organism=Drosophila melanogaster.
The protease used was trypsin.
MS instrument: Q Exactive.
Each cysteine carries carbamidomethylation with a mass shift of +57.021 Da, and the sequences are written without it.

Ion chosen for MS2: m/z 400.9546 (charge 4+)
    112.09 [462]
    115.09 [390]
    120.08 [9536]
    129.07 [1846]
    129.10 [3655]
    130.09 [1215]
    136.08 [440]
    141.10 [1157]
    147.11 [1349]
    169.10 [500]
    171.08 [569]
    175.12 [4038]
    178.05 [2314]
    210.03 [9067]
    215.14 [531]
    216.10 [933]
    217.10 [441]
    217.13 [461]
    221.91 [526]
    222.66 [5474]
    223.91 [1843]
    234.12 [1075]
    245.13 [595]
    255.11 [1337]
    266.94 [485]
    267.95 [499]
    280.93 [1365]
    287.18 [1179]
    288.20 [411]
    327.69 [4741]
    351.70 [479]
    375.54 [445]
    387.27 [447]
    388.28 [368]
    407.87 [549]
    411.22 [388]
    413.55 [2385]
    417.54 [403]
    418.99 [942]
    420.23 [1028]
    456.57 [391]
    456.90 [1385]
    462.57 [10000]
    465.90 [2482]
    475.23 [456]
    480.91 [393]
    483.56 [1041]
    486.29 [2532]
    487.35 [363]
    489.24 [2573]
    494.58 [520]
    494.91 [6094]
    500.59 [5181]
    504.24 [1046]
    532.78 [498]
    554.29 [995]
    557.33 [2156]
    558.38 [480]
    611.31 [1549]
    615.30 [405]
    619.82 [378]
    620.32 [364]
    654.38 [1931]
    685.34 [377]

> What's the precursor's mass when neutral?
Take the m/z, subtract 1.00728, multiply what remains by 4, and you get 1599.789 Da.

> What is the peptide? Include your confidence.
TNFNERHEEIRR (near certain, 99%)

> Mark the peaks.
y10³⁺ 462.57
Imm-F 120.08
y3²⁺ 222.66
y11³⁺ 500.59
y1 175.12
y9³⁺ 413.55
y9-NH3²⁺ 611.31
y4²⁺ 287.18
y6²⁺ 420.23
y8-NH3²⁺ 554.29
b2 216.10
y5²⁺ 351.70
Imm-R-NH3 112.09
y8³⁺ 375.54
y6-H2O²⁺ 411.22
y9²⁺ 619.82

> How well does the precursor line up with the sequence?
Theory gives m/z 400.9539; the error is then +1.7 ppm.